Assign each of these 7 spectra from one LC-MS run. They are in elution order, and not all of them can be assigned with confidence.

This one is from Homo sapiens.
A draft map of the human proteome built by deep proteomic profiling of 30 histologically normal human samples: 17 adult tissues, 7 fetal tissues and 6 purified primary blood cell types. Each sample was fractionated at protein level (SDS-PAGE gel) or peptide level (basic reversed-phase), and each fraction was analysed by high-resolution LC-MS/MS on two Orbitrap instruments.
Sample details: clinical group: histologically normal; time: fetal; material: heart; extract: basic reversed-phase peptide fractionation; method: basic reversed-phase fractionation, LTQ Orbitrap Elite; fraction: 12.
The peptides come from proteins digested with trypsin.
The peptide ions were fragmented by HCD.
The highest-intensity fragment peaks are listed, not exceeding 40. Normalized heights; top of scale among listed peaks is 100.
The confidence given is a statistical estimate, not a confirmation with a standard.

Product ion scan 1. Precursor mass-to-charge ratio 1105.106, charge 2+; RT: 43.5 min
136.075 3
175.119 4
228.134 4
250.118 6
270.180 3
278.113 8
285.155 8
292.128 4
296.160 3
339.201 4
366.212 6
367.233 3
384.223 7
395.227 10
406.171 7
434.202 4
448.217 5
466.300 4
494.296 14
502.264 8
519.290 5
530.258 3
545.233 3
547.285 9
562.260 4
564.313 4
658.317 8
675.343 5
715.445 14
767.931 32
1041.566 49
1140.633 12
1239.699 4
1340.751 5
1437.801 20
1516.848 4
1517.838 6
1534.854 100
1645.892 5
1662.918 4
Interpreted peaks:
* 175.12 = y1 +R
* 715.45 = y6
* 1041.57 = y10
* 1140.63 = y11 +V
* 1239.70 = y12 +V
* 1340.75 = y13 +T
* 1437.80 = y14 +P
* 1534.85 = y15 +P
* 767.93 = y15++
* 1662.92 = y16 +Q
* 270.18 = b3 +VGI
* 384.22 = b4 +N
* 547.29 = b5 +Y
* 675.34 = b6 +Q
* 1516.85 = y15-H2O
* 1517.84 = y15-NH3
* 1645.89 = y16-NH3
* 366.21 = b4-H2O
* 530.26 = b5-NH3
* 658.32 = b6-NH3
* 519.29 = a5
* 228.13 = internal IN
* 250.12 = internal NY-CO
* 278.11 = internal NY
* 285.16 = internal GIN
* 292.13 = internal YQ
* 296.16 = internal PPT
* 395.23 = internal PPTV
* 406.17 = internal NYQ
* 448.22 = internal GINY
* 494.30 = internal PPTVV
* 136.08 = imm(Y)
Likeliest peptide: VGINYQPPTVVPGGDLAKVQ(deam)R (prob. 0.99)
Formula: C99H161N27O30
Calculated monoisotopic mass: 2208.1903 Da
Explained intensity: 92%

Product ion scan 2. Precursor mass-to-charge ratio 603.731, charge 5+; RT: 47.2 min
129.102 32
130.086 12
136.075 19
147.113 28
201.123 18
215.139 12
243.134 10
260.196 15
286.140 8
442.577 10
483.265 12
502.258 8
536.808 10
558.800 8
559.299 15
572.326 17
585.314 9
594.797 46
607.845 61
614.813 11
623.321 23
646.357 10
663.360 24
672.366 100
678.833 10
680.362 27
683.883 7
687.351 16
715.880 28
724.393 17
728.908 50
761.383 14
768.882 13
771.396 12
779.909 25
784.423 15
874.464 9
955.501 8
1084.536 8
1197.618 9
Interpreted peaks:
* 147.11 = y1 +K
* 260.20 = y2 +I
* 536.81 = y9++
* 572.33 = y10++ +A
* 607.85 = y11++ +A
* 672.37 = y12++ +E
* 728.91 = y13++ +I
* 129.10 = b2++ +KK
* 646.36 = b5 +M(ox)EI
* 761.38 = b6 +D
* 874.46 = b7 +L
* 559.30 = b9++ +KD
* 680.36 = b11++ +LE
* 715.88 = b12++ +A
* 779.91 = b13++ +Q
* 130.09 = y1-NH3
* 663.36 = y12-H2O++
* 784.42 = y14-NH3++
* 771.40 = b13-NH3++
* 215.14 = internal EI-CO
* 243.13 = internal EI
Likeliest peptide: KKM(ox)EIDLKDLEAQIEAANKARDEVIK (prob. 0.99)
Formula: C129H224N36O44S
Calculated monoisotopic mass: 3013.6118 Da
Explained intensity: 67%
Protein match: Myosin-10 (MYH10, P35580)
Taxon: Homo sapiens

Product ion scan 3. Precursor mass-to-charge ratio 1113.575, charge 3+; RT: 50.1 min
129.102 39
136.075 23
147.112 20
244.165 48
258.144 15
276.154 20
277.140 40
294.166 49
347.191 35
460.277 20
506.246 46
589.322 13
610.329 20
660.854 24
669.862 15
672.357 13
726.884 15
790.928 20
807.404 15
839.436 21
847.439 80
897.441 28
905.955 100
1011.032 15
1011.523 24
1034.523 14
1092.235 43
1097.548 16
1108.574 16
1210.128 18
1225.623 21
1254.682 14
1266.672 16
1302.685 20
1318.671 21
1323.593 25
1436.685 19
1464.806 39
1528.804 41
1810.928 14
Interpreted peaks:
* 147.11 = y1 +K
* 276.15 = y2 +E
* 347.19 = y3 +A
* 460.28 = y4 +I
* 589.32 = y5 +E
* 807.40 = y7 +AM(ox)
* 1034.52 = y9 +NL
* 1318.67 = y12 +GNI
* 1528.80 = y14 +PI
* 294.17 = b2 +HR
* 506.25 = b4 +PD
* 847.44 = b7 +LID
* 1097.55 = b9 +YS
* 1225.62 = b10 +K
* 669.86 = b11++ +L
* 726.88 = b12++ +N
* 790.93 = b13++ +K
* 1810.93 = b15 +DD
* 905.96 = b15++
* 1011.03 = b17++ +PI
* 1210.13 = b21++
* 1266.67 = b22++ +L
* 129.10 = y1-H2O
* 258.14 = y2-H2O
* 672.36 = y6-CH4SO
* 1464.81 = y14-CH4SO
* 277.14 = b2-NH3
* 660.85 = b11-H2O++
* 839.44 = b14-H2O++
* 897.44 = b15-NH3++
* 1092.24 = parent-CH4SO+++
* 136.08 = imm(Y)
Likeliest peptide: HRPDLIDYSKLNKDDPIGNINLAM(ox)EIAEK (prob. 0.99)
Formula: C145H236N40O48S
Calculated monoisotopic mass: 3337.6976 Da
Explained intensity: 83%
Protein match: Alpha-actinin-2 (ACTN2, P35609)
Taxon: Homo sapiens

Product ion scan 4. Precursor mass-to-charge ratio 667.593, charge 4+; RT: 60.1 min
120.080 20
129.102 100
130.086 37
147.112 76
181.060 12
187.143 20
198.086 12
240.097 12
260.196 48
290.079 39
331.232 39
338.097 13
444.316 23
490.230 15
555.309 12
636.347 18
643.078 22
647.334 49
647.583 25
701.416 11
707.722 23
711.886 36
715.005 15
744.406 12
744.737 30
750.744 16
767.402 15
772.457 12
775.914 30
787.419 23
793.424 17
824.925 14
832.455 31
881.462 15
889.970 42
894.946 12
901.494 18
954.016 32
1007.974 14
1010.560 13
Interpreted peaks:
* 147.11 = y1 +K
* 260.20 = y2 +L
* 331.23 = y3 +A
* 444.32 = y4 +I
* 701.42 = y6 +EQ
* 772.46 = y7 +A
* 901.49 = y8 +E
* 711.89 = y12++
* 775.91 = y13++ +Q
* 832.46 = y14++ +L
* 555.31 = y14+++
* 889.97 = y15++ +D
* 954.02 = y16++ +K
* 636.35 = y16+++
* 1010.56 = y17++ +I
* 707.72 = y18+++ +T
* 793.42 = y20+++ +EQ
* 290.08 = b2 +(carb)-N(deam)M
* 129.10 = y1-H2O
* 130.09 = y1-NH3
* 767.40 = y13-NH3++
* 881.46 = y15-NH3++
Likeliest peptide: (carb)-N(deam)MEQTIKDLQHRLDEAEQIALK (prob. 0.90)
Formula: C112H187N33O40S
Calculated monoisotopic mass: 2666.3334 Da
Explained intensity: 67%

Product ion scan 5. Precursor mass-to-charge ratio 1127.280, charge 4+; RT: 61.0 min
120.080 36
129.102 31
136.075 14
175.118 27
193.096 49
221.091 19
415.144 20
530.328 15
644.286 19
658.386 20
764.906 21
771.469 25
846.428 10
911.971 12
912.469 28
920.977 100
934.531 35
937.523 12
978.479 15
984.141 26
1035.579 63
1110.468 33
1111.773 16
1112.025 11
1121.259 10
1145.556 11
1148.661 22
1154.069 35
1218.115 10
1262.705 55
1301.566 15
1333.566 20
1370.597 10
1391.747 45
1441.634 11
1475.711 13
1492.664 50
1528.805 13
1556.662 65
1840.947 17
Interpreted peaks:
* 175.12 = y1 +R
* 530.33 = y4 +LLE
* 658.39 = y5 +Q
* 771.47 = y6 +L
* 934.53 = y7 +Y
* 1035.58 = y8 +T
* 1148.66 = y9 +L
* 1262.71 = y10 +N
* 1391.75 = y11 +E
* 1528.81 = y12 +H
* 764.91 = y12++
* 1840.95 = y15 +PNT
* 920.98 = y15++
* 1154.07 = y19++
* 1218.12 = y20++ +K
* 1475.71 = y25++
* 984.14 = y25+++
* 221.09 = b2 +GY
* 1370.60 = b11
* 1441.63 = b12 +A
* 1556.66 = b13 +D
* 1333.57 = b23++
* 911.97 = y15-H2O++
* 912.47 = y15-NH3++
* 1145.56 = y19-NH3++
* 1492.66 = b13-CH4SO
* 193.10 = a2
* 415.14 = internal DPSD
* 644.29 = internal PSDDTK
* 120.08 = imm(F)
* 136.08 = imm(Y)
Likeliest peptide: GYFDEEM(ox)NRVLADPSDDTKGFFDPNTHENLTYLQLLER (prob. 0.90)
Formula: C198H293N51O68S
Calculated monoisotopic mass: 4505.0758 Da
Explained intensity: 85%
Protein match: Plectin (PLEC, Q15149)
Taxon: Homo sapiens

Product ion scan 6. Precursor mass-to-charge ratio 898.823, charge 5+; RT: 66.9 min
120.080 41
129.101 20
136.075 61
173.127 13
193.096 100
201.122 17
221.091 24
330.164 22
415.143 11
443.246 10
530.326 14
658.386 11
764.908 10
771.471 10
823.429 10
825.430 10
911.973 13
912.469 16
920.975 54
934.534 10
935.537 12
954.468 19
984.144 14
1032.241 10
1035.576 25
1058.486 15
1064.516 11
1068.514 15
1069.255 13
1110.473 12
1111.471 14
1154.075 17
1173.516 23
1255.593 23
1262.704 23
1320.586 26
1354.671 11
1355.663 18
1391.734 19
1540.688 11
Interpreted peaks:
* 530.33 = y4
* 658.39 = y5 +Q
* 771.47 = y6 +L
* 934.53 = y7 +Y
* 1035.58 = y8 +T
* 1262.70 = y10 +NL
* 1391.73 = y11 +E
* 764.91 = y12++ +H
* 920.98 = y15++ +PNT
* 1154.08 = y19++
* 984.14 = y25+++
* 221.09 = b2 +GY
* 1540.69 = b13
* 911.97 = y15-H2O++
* 912.47 = y15-NH3++
* 193.10 = a2
* 415.14 = internal DPSD
* 120.08 = imm(F)
* 136.08 = imm(Y)
Likeliest peptide: GYFDEEMNRVLADPSDDTKGFFDPNTHENLTYLQLLER (prob. 0.70) or GYFDEEMNRVLADPSDDTKGFFDPNTHENLTYLQLLQ(deam)R (prob. 0.20)

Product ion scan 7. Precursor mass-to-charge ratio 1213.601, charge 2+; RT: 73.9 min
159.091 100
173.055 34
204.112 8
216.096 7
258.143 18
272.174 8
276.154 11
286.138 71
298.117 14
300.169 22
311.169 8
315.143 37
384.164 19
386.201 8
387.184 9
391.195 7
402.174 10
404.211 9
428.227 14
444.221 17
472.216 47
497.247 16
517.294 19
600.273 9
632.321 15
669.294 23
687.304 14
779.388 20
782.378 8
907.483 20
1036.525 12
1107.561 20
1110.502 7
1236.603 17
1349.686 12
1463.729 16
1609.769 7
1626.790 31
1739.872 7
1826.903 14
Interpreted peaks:
* 276.15 = y2 +EK
* 404.21 = y3 +Q
* 517.29 = y4 +L
* 632.32 = y5 +D
* 779.39 = y6 +F
* 907.48 = y7 +K
* 1036.53 = y8 +E
* 1107.56 = y9 +A
* 1236.60 = y10 +E
* 1349.69 = y11 +L
* 1463.73 = y12 +N
* 1626.79 = y13 +Y
* 1739.87 = y14 +I
* 1826.90 = y15 +S
* 173.06 = b1 +(carb)-E
* 286.14 = b2 +L
* 472.22 = b3 +W
* 600.27 = b4 +Q
* 687.30 = b5 +S
* 386.20 = y3-H2O
* 387.18 = y3-NH3
* 1609.77 = y13-NH3
* 669.29 = b5-H2O
* 782.38 = b6-H2O
* 258.14 = a2
* 444.22 = a3
* 216.10 = internal QS
* 272.17 = internal LW-CO
* 300.17 = internal LW
* 315.14 = internal WQ
* 384.16 = internal WQS-H2O
* 391.20 = internal IYN
* 402.17 = internal WQS
* 428.23 = internal LWQ
* 159.09 = imm(W)
Likeliest peptide: (carb)-ELWQSIYNLEAEKFDLQEK (prob. 0.99)
Formula: C110H164N26O36
Calculated monoisotopic mass: 2425.1802 Da
Explained intensity: 93%
Protein match: Troponin T, cardiac muscle (TNNT2, P45379)
Taxon: Homo sapiens